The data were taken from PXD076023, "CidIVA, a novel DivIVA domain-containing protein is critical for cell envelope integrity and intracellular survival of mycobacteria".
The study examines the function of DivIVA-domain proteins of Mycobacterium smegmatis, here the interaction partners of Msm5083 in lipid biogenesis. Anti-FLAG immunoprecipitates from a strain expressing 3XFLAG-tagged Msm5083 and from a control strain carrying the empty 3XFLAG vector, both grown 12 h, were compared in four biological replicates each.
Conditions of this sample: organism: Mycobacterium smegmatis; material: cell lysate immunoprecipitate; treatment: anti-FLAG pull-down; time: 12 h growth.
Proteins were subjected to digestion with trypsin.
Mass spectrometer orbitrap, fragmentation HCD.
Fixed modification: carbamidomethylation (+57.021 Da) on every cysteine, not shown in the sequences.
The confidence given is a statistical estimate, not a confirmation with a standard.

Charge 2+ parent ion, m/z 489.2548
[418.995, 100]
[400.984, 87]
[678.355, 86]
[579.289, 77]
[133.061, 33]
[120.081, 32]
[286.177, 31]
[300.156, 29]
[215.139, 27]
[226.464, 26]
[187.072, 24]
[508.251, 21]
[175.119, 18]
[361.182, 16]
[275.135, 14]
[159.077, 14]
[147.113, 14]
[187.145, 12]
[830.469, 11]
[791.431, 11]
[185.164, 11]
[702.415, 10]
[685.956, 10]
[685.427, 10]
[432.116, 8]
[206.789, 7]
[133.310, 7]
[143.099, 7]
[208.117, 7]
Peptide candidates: {"DAIVAFGER": "99%"}
PTMs: none; Molecular formula: C43H68N12O14; Backbone bonds with an ion: 6 of 8; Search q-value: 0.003; Residues whose order the peaks leave open: D1-A2, G7-E8
Peak assignments:
  175.119 y1
  361.182 y3
  508.251 y4
  579.289 y5
  678.355 y6
  791.431 y7
  187.072 b2
  300.156 b3
  159.077 a2
  120.081 immonium F